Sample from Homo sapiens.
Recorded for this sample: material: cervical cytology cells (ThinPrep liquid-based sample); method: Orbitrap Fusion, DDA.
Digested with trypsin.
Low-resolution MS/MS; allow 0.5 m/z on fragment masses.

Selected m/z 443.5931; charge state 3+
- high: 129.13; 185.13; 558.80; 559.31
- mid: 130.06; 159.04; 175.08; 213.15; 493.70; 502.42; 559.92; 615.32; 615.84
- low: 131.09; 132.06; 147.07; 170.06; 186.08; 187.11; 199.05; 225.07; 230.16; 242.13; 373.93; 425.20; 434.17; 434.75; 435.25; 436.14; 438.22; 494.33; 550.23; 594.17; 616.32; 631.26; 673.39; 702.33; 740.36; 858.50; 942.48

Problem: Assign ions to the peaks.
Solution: y1 175.08, y3(2+) 230.16, y6(2+) 373.93, y7(2+) 438.22, y8(2+) 502.42, y9(2+) 558.80, y10(2+) 615.32, b2 213.15, y7-17 858.50, a2 185.13

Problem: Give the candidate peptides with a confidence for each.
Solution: {"VLLQEEGTRKR": 0.99}

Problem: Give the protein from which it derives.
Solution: Desmoplakin (DSP, P15924), residues 1176 to 1186.

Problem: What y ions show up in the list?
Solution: y1, y3, y6, y7, y8, y9 and y10.

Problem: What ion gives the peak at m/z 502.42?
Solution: The ion at m/z 502.42 is y8(2+), corresponding to the last 8 residues (QEEGTRKR), charge 2+.

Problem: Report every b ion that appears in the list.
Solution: b2.